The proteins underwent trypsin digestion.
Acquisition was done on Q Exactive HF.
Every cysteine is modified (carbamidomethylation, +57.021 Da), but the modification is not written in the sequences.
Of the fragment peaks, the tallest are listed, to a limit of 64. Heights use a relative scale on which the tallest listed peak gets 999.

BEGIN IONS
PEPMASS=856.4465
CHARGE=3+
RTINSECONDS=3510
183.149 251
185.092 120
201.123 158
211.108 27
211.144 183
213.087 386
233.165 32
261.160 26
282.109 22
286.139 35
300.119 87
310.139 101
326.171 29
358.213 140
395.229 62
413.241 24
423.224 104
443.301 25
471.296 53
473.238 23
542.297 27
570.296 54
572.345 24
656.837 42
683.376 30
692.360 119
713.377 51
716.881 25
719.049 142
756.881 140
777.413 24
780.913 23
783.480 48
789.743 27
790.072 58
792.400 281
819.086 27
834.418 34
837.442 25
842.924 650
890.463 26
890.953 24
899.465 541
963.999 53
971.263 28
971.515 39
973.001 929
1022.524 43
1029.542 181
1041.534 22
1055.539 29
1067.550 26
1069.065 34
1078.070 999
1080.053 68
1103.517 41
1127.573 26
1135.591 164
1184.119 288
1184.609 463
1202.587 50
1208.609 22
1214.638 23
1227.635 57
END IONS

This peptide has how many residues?
Residues: 24.

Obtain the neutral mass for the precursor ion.
Neutral mass = 3 × (m/z − 1.00728) = 2566.318 Da.

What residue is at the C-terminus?
Arginine, symbol R.

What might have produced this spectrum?
ISPDPIFLTAEASSVGGFYAVNRR
Confidence in the match: very strong, 99%
Not ruled out: -

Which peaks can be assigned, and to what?
1078.070 y20 2+
973.001 y18 2+
842.924 y16 2+
899.465 y17 2+
1184.609 b11
213.087 internal PD
1184.119 y22 2+
792.400 y15 2+
183.149 internal PI-CO
211.144 internal PI
1029.542 y19 2+
1135.591 y21 2+
201.123 b2
358.213 internal PIF
756.881 y14 2+
185.092 internal SP
692.360 y13 2+
423.224 internal PDPI
310.139 internal PDP
300.119 internal SPD
790.072 y22 3+ isotope
1227.635 y23 2+
570.296 internal PDPIF
471.296 internal PIFL
963.999 y18-H2O 2+
1022.524 y9-NH3
656.837 y12 2+
1069.065 y20-H2O 2+
834.418 y16-NH3 2+
233.165 internal IF-CO
683.376 internal PDPIFL
326.171 internal DPI
789.743 y22 3+
261.160 internal IF
890.463 y17-H2O 2+
572.345 internal PIFLT
890.953 y17-NH3 2+
473.238 internal DPIF
282.109 internal SPD-H2O
1208.609 y11-NH3